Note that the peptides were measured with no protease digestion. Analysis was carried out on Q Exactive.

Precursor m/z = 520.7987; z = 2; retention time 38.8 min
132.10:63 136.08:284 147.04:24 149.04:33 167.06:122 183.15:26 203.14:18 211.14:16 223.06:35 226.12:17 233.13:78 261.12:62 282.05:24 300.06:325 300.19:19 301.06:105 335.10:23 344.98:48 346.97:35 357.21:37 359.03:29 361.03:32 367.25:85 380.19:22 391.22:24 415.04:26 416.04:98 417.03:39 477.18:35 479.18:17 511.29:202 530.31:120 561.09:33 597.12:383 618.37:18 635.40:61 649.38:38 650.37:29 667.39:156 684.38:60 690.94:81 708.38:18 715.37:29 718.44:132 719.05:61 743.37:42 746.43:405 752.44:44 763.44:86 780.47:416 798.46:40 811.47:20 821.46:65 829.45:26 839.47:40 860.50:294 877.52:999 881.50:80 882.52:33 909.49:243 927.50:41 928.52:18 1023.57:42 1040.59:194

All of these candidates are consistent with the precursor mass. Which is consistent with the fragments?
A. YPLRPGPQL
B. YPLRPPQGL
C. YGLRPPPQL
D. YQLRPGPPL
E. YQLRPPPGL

(A)

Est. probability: 0.99
Peak assignments: 132.10 = y1, 357.21 = y3, 511.29 = y5, 667.39 = y6, 780.47 = y7, 877.52 = y8, 261.12 = b2, 530.31 = b4, 684.38 = b6, 391.22 = b7++, 909.49 = b8, 763.44 = y7-NH3, 860.50 = y8-NH3, 233.13 = a2, 881.50 = a8, 1040.59 = prec, 183.15 = int. PL-CO, 211.14 = int. PL, 226.12 = int. PQ, 367.25 = int. PLR, 380.19 = int. PGPQ, 618.37 = int. PLRPGP, 136.08 = Y immonium